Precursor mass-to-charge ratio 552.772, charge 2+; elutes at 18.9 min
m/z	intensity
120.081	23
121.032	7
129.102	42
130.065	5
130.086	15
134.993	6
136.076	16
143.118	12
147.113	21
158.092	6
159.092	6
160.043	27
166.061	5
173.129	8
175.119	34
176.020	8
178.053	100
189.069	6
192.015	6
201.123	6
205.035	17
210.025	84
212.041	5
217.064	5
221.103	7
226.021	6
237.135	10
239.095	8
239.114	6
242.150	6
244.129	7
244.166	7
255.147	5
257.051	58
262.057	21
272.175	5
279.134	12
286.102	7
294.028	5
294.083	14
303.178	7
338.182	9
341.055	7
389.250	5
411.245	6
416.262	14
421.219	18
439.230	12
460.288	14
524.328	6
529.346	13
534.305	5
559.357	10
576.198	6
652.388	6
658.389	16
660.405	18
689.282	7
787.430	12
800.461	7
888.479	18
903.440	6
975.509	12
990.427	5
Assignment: M[+15.9949]S[-18.0106]TEEIIQR
Probability: 90%
Lower-ranked matches: nothing close
Molecular formula: C45H77N13O17S
Monoisotopic mass: 1103.5281 Da
Share of listed intensity explained: 16%
Backbone bonds with an ion: 7 of 8
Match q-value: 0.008
From protein: 26S proteasome regulatory subunit 6A (PSMC3, P17980)
Organism: Homo sapiens
Neutral mass: 1103.529 Da
Residues whose order the peaks leave open: M1-S2
Assigned peaks: y1 +R = 175.12, y2 +Q = 303.18, y3 +I = 416.26, y4 +I = 529.35, y5 +E = 658.39, y6 +E = 787.43, y7 +T = 888.48, b2 +M[+15.9949]S[-18.0106] = 217.06, b5 +TEE = 576.20, b6 +I = 689.28, y1-NH3 = 158.09, a2 = 189.07

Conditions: Sampled organism(s): Homo sapiens. Sample details: material: oocyte (single cell); time: metaphase II; treatment: in vivo maturation. The sample was digested using trypsin. The fragmentation method was HCD, and the measurements were made on Q Exactive HF.